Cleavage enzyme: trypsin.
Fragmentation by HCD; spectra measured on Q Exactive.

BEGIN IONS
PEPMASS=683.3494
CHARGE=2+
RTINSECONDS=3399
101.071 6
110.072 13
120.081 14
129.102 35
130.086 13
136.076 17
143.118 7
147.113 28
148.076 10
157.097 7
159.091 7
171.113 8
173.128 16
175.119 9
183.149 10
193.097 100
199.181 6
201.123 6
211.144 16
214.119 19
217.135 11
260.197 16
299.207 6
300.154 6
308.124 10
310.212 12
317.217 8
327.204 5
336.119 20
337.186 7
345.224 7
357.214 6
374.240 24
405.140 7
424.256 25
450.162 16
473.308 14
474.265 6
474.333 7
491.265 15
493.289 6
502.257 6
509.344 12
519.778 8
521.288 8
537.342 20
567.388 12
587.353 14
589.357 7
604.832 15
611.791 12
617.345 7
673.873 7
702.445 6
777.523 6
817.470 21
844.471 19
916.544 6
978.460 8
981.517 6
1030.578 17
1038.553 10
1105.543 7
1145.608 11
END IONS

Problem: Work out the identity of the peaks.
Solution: y(1) at 147.113; y(2) at 260.197; y(4) at 474.333; y(5) at 589.357; y(6) at 702.445; y(7) at 817.470; y(8) at 916.544; y(9) at 1030.578; y(10) at 1145.608; b(2) at 336.119; b(3) at 450.162; y(1)-H2O at 129.102; y(1)-NH3 at 130.086; a(1) at 193.097; a(2) at 308.124; imm. Y at 136.076

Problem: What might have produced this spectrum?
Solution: (cam)-YDNVDIDTIIK
Confidence in the match: very likely

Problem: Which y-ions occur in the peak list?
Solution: y1, y2, y4, y5, y6, y7, y8, y9 and y10.

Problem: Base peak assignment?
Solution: What appears at m/z 193.097 is a(1), namely the first residue (Y), charge 1+, minus CO.